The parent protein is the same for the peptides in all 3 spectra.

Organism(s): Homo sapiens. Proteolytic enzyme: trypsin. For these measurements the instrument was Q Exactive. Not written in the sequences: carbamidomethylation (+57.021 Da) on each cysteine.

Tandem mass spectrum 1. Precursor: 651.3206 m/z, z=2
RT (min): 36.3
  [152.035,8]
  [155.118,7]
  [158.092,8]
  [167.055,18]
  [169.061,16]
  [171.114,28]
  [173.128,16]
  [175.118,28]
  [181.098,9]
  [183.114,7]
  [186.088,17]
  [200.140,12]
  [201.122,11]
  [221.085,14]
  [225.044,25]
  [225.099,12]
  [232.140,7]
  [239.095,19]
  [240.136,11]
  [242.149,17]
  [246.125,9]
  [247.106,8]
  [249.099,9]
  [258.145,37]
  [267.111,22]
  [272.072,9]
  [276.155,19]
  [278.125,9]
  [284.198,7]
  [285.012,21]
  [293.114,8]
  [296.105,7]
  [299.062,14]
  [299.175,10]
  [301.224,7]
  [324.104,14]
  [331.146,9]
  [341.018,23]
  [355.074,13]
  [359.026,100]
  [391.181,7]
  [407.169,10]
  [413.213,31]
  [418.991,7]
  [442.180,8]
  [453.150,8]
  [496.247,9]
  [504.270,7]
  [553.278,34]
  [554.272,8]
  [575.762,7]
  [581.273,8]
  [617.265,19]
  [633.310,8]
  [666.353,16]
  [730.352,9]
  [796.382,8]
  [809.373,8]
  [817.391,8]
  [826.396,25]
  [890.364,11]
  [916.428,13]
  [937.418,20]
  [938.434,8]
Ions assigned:
m/z 276.155: y2 +EK
m/z 413.213: y3 +H
m/z 617.265: y5 +GM[+15.9949]
m/z 730.352: y6 +I
m/z 171.114: b2 +LG
m/z 284.198: b3 +L
m/z 258.145: y2-H2O
m/z 496.247: y4-CH4SO
m/z 666.353: y6-CH4SO
m/z 554.272: b5-H2O
Best match: LGLQCIGM[+15.9949]HEK
Confidence in the match: almost certain, 99%

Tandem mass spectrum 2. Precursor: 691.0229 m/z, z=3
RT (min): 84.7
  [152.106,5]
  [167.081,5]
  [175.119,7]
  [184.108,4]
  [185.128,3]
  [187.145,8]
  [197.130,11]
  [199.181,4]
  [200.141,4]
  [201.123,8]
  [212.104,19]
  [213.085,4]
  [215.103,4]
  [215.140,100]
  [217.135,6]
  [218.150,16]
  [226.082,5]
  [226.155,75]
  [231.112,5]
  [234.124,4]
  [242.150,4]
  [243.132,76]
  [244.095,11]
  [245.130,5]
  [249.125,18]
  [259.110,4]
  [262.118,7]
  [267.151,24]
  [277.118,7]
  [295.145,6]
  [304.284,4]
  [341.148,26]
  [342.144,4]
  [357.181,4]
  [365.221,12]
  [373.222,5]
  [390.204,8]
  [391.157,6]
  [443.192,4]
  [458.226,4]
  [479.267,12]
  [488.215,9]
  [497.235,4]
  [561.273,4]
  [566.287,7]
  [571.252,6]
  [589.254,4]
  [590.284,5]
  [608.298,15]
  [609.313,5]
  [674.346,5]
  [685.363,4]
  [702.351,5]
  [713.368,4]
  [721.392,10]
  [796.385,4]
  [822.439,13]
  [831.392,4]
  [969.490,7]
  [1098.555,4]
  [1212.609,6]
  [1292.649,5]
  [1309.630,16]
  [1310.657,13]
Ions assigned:
m/z 218.150: y2 +AK
m/z 365.221: y3 +F
m/z 479.267: y4 +N
m/z 608.298: y5 +E
m/z 721.392: y6 +L
m/z 822.439: y7 +T
m/z 969.490: y8 +F
m/z 1098.555: y9 +E
m/z 1212.609: y10 +N
m/z 1309.630: y11 +P
m/z 243.132: b2 +LE
m/z 390.204: b3 +F
m/z 200.141: y2-H2O
m/z 201.123: y2-NH3
m/z 590.284: y5-H2O
m/z 215.140: a2
m/z 184.108: int PN-CO
m/z 212.104: int PN
m/z 217.135: int FP-CO
m/z 226.082: int NE-H2O
m/z 226.155: int PK
m/z 231.112: int FT-H2O
m/z 234.124: int NF-CO
m/z 244.095: int NE
m/z 245.130: int FP
m/z 249.125: int FT
m/z 259.110: int EF-H2O
m/z 262.118: int NF
m/z 267.151: int FF-CO
m/z 277.118: int EF
m/z 295.145: int FF
m/z 341.148: int PNE
m/z 357.181: int LEN
m/z 373.222: int FPK
m/z 458.226: int TLEN
m/z 488.215: int PNEF
m/z 702.351: int PNEFTL
m/z 713.368: int PKPNEF
Best match: LEFFPKPNEFTLENFAK
Confidence in the match: almost certain, 99%

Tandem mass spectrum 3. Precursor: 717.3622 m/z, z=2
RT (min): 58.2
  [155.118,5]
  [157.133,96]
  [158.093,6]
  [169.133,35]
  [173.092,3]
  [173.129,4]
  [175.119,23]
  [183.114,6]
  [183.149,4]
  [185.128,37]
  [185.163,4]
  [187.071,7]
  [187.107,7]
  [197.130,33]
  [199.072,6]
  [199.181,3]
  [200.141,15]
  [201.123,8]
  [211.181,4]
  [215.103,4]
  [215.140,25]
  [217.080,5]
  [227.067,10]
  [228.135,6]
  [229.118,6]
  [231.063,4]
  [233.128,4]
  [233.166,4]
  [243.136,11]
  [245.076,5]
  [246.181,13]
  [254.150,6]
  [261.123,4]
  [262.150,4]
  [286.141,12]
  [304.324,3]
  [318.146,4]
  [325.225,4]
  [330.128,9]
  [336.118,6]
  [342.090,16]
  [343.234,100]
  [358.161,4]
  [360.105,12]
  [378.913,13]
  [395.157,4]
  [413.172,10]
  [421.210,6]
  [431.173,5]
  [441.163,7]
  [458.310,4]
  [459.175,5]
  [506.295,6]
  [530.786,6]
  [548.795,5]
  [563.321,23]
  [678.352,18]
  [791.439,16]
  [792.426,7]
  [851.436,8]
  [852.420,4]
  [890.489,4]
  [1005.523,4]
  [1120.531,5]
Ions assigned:
m/z 246.181: y2 +VK
m/z 343.234: y3 +P
m/z 506.295: y4 +Y
m/z 563.321: y5 +G
m/z 678.352: y6 +D
m/z 791.439: y7 +I
m/z 890.489: y8 +V
m/z 1005.523: y9 +D
m/z 1120.531: y10 +D
m/z 185.128: b2 +AL
m/z 325.225: y3-H2O
m/z 157.133: a2
m/z 169.133: int PV-CO
m/z 187.107: int DV-CO
m/z 197.130: int PV
m/z 201.123: int ID-CO
m/z 215.103: int DV
m/z 215.140: int LE-CO
m/z 217.080: int ED-CO
m/z 227.067: int ED-H2O
m/z 229.118: int ID
m/z 231.063: int DD
m/z 233.128: int YP-CO
m/z 243.136: int LE
m/z 245.076: int ED
m/z 261.123: int YP
m/z 286.141: int IDG
m/z 318.146: int GYP
m/z 330.128: int DDV
m/z 336.118: int DGY
m/z 358.161: int LED
m/z 360.105: int EDD
m/z 459.175: int EDDV
Best match: ALEDDVIDGYPVK
Confidence in the match: almost certain, 99%

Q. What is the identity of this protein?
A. Aromatase (CYP19A1, P11511).

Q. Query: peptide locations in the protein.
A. LGLQCIGMHEK (120-130), ALEDDVIDGYPVK (377-389), LEFFPKPNEFTLENFAK (404-420).

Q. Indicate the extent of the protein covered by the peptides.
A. 41 of 503 residues (8%).